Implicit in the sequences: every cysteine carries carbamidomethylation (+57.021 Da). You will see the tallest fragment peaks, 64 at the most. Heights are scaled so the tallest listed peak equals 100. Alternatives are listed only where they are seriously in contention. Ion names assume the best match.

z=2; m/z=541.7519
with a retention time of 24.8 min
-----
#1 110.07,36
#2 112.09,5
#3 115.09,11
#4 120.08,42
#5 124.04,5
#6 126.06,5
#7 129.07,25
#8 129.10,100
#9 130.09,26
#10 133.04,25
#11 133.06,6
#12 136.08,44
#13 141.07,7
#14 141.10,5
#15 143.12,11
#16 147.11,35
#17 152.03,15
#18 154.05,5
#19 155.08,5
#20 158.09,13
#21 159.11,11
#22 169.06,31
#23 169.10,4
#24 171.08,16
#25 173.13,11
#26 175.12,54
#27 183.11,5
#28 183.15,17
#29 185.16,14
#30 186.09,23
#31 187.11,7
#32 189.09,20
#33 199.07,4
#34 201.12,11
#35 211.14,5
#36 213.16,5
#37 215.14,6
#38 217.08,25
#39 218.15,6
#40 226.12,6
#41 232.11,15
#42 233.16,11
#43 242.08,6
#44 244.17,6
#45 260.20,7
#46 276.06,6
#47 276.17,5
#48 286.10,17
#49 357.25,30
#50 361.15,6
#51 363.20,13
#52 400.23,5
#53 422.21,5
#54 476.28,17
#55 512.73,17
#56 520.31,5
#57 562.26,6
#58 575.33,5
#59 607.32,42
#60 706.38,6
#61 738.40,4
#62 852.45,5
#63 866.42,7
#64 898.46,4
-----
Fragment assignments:
112.09,imm. R-NH3
133.04,imm. C(cam)
158.09,y1-NH3
175.12,y1
189.09,a2
199.07,b2-H2O
217.08,b2
276.17,y2
363.20,y3
476.28,y4
607.32,y5
866.42,y7
Leading candidate: TDCVMISTR
Chance of being right: 99%
Mods: only the fixed ones
Formula: C42H75N13O16S2
Theoretical neutral mass: 1081.4896 Da
Precursor mass error: -0.3 ppm
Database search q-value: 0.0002
Protein: TLC domain-containing protein 3A (TLCD3A, Q8TBR7)
Precursor neutral mass: 1081.489 Da
Order not fixed by the main ion series: T1-D2, C3-V4

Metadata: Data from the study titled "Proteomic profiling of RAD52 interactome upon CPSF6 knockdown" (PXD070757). The sample was sourced from Homo sapiens. Experimental condition: strain: HEK293T; material: cells; genotype: control shRNA; extract: anti-FLAG immunoprecipitation. Digestion enzyme: trypsin. Fragmentation: HCD; instrument: Q Exactive.